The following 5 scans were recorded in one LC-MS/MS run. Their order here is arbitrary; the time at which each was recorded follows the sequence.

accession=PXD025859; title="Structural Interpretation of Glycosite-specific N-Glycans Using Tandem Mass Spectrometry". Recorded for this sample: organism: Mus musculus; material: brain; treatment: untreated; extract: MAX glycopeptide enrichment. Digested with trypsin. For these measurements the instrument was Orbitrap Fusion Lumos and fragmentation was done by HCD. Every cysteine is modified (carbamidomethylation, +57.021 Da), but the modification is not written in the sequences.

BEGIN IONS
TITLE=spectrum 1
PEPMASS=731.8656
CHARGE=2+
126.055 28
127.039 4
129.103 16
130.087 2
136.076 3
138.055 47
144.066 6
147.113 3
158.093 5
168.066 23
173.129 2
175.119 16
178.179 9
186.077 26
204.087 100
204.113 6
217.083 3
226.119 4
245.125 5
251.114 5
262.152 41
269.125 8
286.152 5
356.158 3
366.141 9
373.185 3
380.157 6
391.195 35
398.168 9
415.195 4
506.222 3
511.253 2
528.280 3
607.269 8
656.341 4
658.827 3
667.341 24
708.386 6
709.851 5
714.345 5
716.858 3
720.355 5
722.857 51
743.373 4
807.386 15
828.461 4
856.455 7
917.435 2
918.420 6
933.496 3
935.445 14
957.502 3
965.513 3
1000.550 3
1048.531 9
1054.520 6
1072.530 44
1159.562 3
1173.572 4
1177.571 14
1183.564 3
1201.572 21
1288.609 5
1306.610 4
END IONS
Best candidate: EREIQSITDESR [almost certain, 99%]
Assigned peaks:
158.093  y1-NH3
175.119  y1
217.083  int(TD)
245.125  y2-NH3
262.152  y2
269.125  b2-NH3
286.152  b2
373.185  y3-H2O
391.195  y3
398.168  b3-NH3
415.195  b3
506.222  y4
511.253  b4-NH3
528.280  b4
607.269  y5
656.341  b5
658.827  y11-NH3 2+
667.341  y11 2+
720.355  y6
722.857  p-H2O 2+
743.373  b6
807.386  y7
828.461  a7
856.455  b7
917.435  y8-H2O
918.420  y8-NH3
935.445  y8
957.502  b8
1048.531  y9
1054.520  b9-H2O
1072.530  b9
1159.562  y10-H2O
1173.572  a10
1177.571  y10
1183.564  b10-H2O
1201.572  b10
1288.609  b11
RT: 36.9 min

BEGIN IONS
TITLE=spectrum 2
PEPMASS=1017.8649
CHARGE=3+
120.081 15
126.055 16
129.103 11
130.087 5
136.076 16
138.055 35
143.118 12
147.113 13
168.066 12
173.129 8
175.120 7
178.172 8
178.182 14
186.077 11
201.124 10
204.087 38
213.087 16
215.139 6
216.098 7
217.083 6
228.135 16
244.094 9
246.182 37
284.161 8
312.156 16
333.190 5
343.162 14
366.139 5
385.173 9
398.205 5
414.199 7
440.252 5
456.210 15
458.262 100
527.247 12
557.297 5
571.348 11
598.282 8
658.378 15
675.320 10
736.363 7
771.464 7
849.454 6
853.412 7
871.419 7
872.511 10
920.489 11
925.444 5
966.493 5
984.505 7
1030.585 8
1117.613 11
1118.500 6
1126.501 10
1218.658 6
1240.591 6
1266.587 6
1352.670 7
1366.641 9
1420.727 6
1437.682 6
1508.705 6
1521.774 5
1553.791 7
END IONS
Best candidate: VQDASLTSSILSGASLTDSTSSATLSIPDVK [almost certain, 99%]
Assigned peaks:
129.103  y1-H2O
130.087  y1-NH3
147.113  y1
216.098  int(SGA)
228.135  b2
246.182  y2
312.156  int(PDV)
343.162  b3
414.199  b4
440.252  y4-H2O
458.262  y4
571.348  y5
658.378  y6
771.464  y7
871.419  b9-H2O
872.511  y8
984.505  b10-H2O
1030.585  y10
1117.613  y11
1218.658  y12
1420.727  y14
1521.774  y15
RT: 88.6 min

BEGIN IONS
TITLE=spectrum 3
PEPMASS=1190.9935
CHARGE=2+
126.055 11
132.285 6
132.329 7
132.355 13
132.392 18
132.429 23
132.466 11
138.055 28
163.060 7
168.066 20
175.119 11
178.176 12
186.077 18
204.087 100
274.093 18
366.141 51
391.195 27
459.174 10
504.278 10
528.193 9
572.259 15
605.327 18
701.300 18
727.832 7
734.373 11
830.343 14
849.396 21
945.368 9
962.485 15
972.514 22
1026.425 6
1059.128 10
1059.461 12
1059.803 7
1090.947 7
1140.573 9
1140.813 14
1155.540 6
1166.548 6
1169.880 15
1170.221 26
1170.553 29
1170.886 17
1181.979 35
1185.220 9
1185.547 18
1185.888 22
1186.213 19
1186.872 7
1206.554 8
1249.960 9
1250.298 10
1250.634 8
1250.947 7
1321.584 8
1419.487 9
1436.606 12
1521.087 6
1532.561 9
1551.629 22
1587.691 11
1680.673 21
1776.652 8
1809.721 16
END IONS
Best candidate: AEEELEEDDDDELDETLSER [almost certain, 99%]
Assigned peaks:
175.119  y1
391.195  y3
459.174  b4
504.278  y4
572.259  b5
605.327  y5
701.300  b6
734.373  y6
830.343  b7
849.396  y7
945.368  b8
962.485  y8
1026.425  y17 2+
1090.947  y18 2+
1181.979  p-H2O 2+
1206.554  y10
1321.584  y11
1419.487  b12
1436.606  y12
1551.629  y13
1680.673  y14
1776.652  b15
1809.721  y15
RT: 68.2 min

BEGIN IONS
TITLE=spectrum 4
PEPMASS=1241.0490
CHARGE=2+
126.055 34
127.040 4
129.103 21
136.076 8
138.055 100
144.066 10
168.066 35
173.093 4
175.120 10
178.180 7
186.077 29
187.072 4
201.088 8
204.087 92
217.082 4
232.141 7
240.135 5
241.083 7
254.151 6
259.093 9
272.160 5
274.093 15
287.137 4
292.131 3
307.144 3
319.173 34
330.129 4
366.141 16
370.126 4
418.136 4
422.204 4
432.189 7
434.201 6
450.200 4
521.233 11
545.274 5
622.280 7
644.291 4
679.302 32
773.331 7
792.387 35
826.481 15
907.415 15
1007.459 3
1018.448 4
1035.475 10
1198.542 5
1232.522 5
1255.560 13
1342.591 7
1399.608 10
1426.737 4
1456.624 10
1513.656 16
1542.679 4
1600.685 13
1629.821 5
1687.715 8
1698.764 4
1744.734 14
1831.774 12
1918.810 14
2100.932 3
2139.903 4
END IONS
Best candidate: IGTAGYSSGSSGGGSGYQDLGTSDSGR [almost certain, 99%]
Assigned peaks:
136.076  Y immonium
175.120  y1
232.141  y2
254.151  b3-H2O
272.160  b3
287.137  int(GTAG)
292.131  int(AGY)
319.173  y3
434.201  y4
521.233  y5
545.274  b6-H2O
622.280  y6
679.302  y7
792.387  y8
907.415  y9
1018.448  y10-NH3
1035.475  y10
1198.542  y11
1232.522  p-NH3 2+
1255.560  y12
1342.591  y13
1399.608  y14
1456.624  y15
1513.656  y16
1600.685  y17
1687.715  y18
1744.734  y19
1831.774  y20
1918.810  y21
RT: 50.1 min

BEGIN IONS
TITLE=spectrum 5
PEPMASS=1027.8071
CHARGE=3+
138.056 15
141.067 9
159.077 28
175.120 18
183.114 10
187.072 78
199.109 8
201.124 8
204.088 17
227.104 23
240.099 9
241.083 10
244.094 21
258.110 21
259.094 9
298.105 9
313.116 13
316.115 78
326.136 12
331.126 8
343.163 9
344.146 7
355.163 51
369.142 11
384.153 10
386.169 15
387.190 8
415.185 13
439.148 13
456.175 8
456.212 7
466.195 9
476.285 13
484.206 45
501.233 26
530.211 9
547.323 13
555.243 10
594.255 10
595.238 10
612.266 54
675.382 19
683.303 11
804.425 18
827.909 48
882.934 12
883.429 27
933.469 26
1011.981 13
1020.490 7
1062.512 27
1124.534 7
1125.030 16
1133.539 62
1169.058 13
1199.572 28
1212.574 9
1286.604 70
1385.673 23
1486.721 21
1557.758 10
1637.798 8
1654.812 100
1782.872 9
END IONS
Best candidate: GEEVDQSAPEQEQPATVSHEEEQASTIR [almost certain, 99%]
Assigned peaks:
159.077  a2
175.120  y1
183.114  int(TV-H2O)
187.072  b2
199.109  int(PE-CO)
201.124  int(TV)
227.104  int(PE)
240.099  int(EQ-H2O)
241.083  int(EE-H2O)
244.094  int(DQ)
258.110  int(EQ)
259.094  int(EE)
298.105  b3-H2O
313.116  int(DQS-H2O)
316.115  b3
326.136  int(EVD-H2O)
331.126  int(DQS)
343.163  int(VDQ)
344.146  int(EVD)
355.163  int(PEQ)
386.169  int(QEQ)
387.190  a4
415.185  b4
476.285  y4
484.206  int(PEQE)
530.211  b5
547.323  y5
612.266  int(PEQEQ)
675.382  y6
804.425  y7
827.909  y15 2+
882.934  y16-H2O 2+
883.429  y16-NH3 2+
933.469  y8
1011.981  y18-NH3 2+
1020.490  y18 2+
1062.512  y9
1124.534  y20-H2O 2+
1125.030  y20-NH3 2+
1133.539  y20 2+
1169.058  y21 2+
1199.572  y10
1212.574  y22 2+
1286.604  y11
1385.673  y12
1486.721  y13
1557.758  y14
1637.798  y15-NH3
1654.812  y15
1782.872  y16
RT: 50.4 min